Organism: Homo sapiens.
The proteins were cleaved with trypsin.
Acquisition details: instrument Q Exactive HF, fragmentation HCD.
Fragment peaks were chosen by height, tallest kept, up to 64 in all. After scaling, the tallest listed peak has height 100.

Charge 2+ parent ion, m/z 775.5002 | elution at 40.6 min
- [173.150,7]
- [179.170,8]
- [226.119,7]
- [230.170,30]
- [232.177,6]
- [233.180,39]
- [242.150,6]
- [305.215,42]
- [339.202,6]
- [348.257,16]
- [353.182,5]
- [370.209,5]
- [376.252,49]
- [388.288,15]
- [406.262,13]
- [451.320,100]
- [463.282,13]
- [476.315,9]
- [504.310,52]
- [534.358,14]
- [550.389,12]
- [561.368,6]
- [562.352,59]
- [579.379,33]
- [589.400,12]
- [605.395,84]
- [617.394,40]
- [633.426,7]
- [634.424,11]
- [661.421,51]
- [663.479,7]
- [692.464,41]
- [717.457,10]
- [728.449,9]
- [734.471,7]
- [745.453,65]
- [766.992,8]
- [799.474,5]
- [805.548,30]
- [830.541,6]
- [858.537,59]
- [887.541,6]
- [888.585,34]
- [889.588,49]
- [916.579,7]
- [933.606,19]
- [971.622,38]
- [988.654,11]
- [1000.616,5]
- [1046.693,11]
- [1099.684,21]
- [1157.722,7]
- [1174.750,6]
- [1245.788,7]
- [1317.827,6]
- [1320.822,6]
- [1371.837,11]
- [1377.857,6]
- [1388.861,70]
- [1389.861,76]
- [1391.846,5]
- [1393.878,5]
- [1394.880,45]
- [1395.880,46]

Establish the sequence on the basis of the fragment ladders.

Since the precursor at m/z 775.5002 has charge 2+, its neutral mass is 1548.986 Da.

y series read C-terminus first; origin at water plus a proton (19.018):
y1 451.320: +432.302 = K(+304.21)
y2 579.379: +128.059 = Q
y3 692.464: +113.085 = L/I
y4 805.548: +113.084 = L/I
y5 933.606: +128.058 = Q
y6 1046.693: +113.087 = L/I
y7 1174.750: +128.057 = Q
Subtract the last y ion from the whole peptide (MH+): 375.24 = A with the terminal +304.21

b fragments, read from the N-terminus, starting with one proton (1.007):
b1 376.252: +375.245 = A with the terminal +304.21
b2 504.310: +128.058 = Q
b3 617.394: +113.084 = L/I
b4 745.453: +128.059 = Q
b5 858.537: +113.084 = L/I
b6 971.622: +113.085 = L/I
b7 1099.684: +128.062 = Q
Between the last b ion and the whole peptide (MH+ - H2O): 432.30 = K(+304.21)

The peptide in the match is [TMTpro]-AQLQLLQK[TMTpro], at 1548.985 Da by calculation. The masses do not tell L from I, so that choice is not read from the ladders.

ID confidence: high
Assignments: 242.150 -> int(QL), 305.215 -> intact tag, 348.257 -> a1, 370.209 -> int(QLQ), 376.252 -> b1, 451.320 -> y1, 476.315 -> a2, 504.310 -> b2, 561.368 -> y2-H2O, 562.352 -> y2-NH3, 579.379 -> y2, 589.400 -> a3, 617.394 -> b3, 692.464 -> y3, 717.457 -> a4, 745.453 -> b4, 766.992 -> parent-NH3++, 805.548 -> y4, 830.541 -> a5, 858.537 -> b5, 916.579 -> y5-NH3, 933.606 -> y5, 971.622 -> b6, 1046.693 -> y6, 1099.684 -> b7, 1157.722 -> y7-NH3, 1174.750 -> y7